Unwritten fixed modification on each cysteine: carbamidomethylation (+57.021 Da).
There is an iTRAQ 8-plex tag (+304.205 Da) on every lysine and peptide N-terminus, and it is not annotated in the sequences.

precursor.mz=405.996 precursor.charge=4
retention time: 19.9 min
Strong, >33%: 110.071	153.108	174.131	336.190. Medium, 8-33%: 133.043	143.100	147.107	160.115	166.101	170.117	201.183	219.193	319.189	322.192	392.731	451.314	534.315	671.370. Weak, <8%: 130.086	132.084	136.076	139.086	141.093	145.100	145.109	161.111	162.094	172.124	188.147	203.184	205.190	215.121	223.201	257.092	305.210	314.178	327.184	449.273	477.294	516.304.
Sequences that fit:
1) AGTHILCIK: 98%
Molecular formula: C58[13C]14H125N19[15N]2O18S
Explained intensity: 36%
Measured neutral mass: 1619.955 Da
Order taken from the database: A1-T3, C7-I8
Identified fragments:
mz,ion
451.314,y(1)
534.315,b(3)
671.370,b(4)
336.190,b(4)^2
392.731,b(5)^2
449.273,b(6)^2
516.304,b(3)-18
327.184,b(4)-18^2
110.071,imm(H)
133.043,imm(C(cam))
305.210,intact tag

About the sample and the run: The proteins underwent trypsin digestion. The instrument in this experiment was Q Exactive.